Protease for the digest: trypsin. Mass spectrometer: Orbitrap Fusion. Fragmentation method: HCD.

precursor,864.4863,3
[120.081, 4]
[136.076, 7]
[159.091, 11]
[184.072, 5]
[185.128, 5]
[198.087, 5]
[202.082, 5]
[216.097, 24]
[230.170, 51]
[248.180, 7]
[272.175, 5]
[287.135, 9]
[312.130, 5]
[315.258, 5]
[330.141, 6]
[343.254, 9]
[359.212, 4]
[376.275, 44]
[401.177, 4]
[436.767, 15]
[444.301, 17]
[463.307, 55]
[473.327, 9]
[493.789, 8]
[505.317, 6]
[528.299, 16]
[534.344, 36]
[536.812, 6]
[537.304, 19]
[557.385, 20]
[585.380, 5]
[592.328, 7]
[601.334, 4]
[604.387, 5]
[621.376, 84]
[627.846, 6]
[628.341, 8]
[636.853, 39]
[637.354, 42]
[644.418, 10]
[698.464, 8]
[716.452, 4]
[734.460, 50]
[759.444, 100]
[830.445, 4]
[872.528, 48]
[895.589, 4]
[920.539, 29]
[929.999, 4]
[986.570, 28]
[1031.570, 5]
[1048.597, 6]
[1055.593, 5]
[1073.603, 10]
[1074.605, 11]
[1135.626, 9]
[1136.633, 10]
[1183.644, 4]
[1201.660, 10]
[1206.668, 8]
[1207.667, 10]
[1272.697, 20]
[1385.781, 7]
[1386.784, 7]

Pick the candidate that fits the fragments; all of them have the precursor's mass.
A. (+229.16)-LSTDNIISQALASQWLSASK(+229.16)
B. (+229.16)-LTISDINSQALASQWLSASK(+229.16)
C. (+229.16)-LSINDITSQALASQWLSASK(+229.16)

B, namely (+229.16)-LTISDINSQALASQWLSASK(+229.16). How many b and y ions does each candidate match? 15 for A, 20 for B and 15 for C.

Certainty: 99%
Labelled peaks: 759.444 (b5); 621.376 (y4); 463.307 (y2); 230.170 (tag ion); 734.460 (y5); 872.528 (b6); 376.275 (y1); 534.344 (y3); 920.539 (y6); 986.570 (b7); 216.097 (internal SQ); 557.385 (b3); 1272.697 (b10); 444.301 (b2); 159.091 (Imm-W); 1074.605 (b8 isotope); 1073.603 (b8); 644.418 (b4); 1201.660 (b9); 1207.667 (y9 isotope); 1136.633 (y8 isotope); 343.254 (b1); 1135.626 (y8); 287.135 (internal SQA); 1206.668 (y9); 1386.784 (b11 isotope); 1385.781 (b11); 330.141 (internal NSQ); 1048.597 (y7); 185.128 (internal AL); 202.082 (internal NS); 312.130 (internal NSQ-H2O); 184.072 (internal NS-H2O); 1055.593 (b8-H2O); 315.258 (a1); 198.087 (internal SQ-H2O); 1031.570 (y7-NH3); 716.452 (y5-H2O); 1183.644 (b9-H2O); 401.177 (internal NSQA)